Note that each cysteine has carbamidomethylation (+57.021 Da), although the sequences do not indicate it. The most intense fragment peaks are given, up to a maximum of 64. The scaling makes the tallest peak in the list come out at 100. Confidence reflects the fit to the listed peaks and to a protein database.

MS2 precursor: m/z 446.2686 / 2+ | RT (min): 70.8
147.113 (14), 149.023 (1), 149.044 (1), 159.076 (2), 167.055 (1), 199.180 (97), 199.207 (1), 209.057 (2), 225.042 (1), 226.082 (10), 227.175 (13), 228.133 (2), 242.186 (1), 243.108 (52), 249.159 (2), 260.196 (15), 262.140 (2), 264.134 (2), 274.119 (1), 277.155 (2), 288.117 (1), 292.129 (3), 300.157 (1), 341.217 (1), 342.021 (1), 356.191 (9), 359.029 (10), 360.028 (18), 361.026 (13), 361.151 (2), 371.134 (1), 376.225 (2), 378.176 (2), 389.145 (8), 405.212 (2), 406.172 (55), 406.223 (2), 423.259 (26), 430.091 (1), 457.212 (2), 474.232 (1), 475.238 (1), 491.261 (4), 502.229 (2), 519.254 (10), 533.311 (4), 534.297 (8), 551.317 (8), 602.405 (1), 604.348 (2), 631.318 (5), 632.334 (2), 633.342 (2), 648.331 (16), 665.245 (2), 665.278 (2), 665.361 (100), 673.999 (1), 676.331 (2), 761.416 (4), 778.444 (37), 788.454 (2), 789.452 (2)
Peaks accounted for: 147.113 [y1 +K]; 260.196 [y2 +L]; 423.259 [y3 +Y]; 551.317 [y4 +Q]; 665.361 [y5 +N]; 778.444 [y6 +I]; 227.175 [b2 +LI]; 341.217 [b3 +N]; 632.334 [b5 +QY]; 242.186 [y2-H2O]; 533.311 [y4-H2O]; 534.297 [y4-NH3]; 648.331 [y5-NH3]; 761.416 [y6-NH3]; 199.180 [a2]; 604.348 [a5]; 228.133 [internal IN]; 243.108 [internal NQ]; 249.159 [internal YL-CO]; 264.134 [internal QY-CO]; 277.155 [internal YL]; 292.129 [internal QY]; 356.191 [internal INQ]; 405.212 [internal QYL]; 406.172 [internal NQY]; 519.254 [internal INQY]
Best hit: LINQYLK
Match confidence: 0.99
Error: +0.1 ppm
Share of listed intensity explained: 81%
Bond coverage: 6 of 6
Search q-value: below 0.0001
Measured neutral mass: 890.523 Da

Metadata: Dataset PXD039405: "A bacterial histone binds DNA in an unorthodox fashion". Experimental condition: organism: Bdellovibrio bacteriovorus; material: cells; extract: whole cell extract; method: Q Exactive, HCD, 120 min gradient. Proteolysis was carried out with trypsin. The method of fragmentation was HCD.